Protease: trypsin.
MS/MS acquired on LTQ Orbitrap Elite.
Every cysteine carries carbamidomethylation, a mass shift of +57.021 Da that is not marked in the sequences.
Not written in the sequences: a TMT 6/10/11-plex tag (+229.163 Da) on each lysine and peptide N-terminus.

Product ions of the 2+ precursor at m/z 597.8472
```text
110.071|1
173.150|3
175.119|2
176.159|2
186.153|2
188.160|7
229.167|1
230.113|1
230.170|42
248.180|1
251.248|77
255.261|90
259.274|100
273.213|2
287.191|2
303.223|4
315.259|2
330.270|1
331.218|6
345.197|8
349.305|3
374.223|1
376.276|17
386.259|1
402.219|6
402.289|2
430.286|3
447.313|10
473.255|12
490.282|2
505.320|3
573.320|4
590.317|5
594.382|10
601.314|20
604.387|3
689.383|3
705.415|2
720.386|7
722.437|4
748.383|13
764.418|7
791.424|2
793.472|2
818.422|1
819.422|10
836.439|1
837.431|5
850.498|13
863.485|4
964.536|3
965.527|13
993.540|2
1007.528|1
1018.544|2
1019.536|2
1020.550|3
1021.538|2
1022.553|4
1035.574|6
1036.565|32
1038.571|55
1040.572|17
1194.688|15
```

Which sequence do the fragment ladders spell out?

The precursor sits at m/z 597.8472 with charge 2+, so the neutral mass is 1193.680 Da.

y ladder from the C-terminus, baseline water + proton = 19.018:
y1 376.276: +357.258 = K(+229.16)
y2 447.313: +71.037 = A
y3 594.382: +147.069 = F
y4 722.437: +128.055 = Q
y5 793.472: +71.035 = A
y6 850.498: +57.026 = G
Final y -> MH+: 344.19 = D with the terminal +229.16

The b-ion series, read from the N-terminus, with a start of 1.007 (one proton):
b1 345.197: +344.190 = D with the terminal +229.16
b2 402.219: +57.022 = G
b3 473.255: +71.036 = A
b4 601.314: +128.059 = Q
b5 748.383: +147.069 = F
b6 819.422: +71.039 = A
From the last b ion to the whole peptide (MH+ - H2O): 357.25 = K(+229.16)

The matched peptide is DGAQFAK, calculated mass 1193.681 Da.

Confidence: secure, 99%
Ions assigned: 376.276 -> y1; 447.313 -> y2; 594.382 -> y3; 722.437 -> y4; 793.472 -> y5; 850.498 -> y6; 345.197 -> b1; 402.219 -> b2; 473.255 -> b3; 601.314 -> b4; 748.383 -> b5; 819.422 -> b6; 430.286 -> y2-NH3; 705.415 -> y4-NH3; 374.223 -> a2; 573.320 -> a4; 720.386 -> a5; 791.424 -> a6; 1194.688 -> prec; 230.170 -> tag ion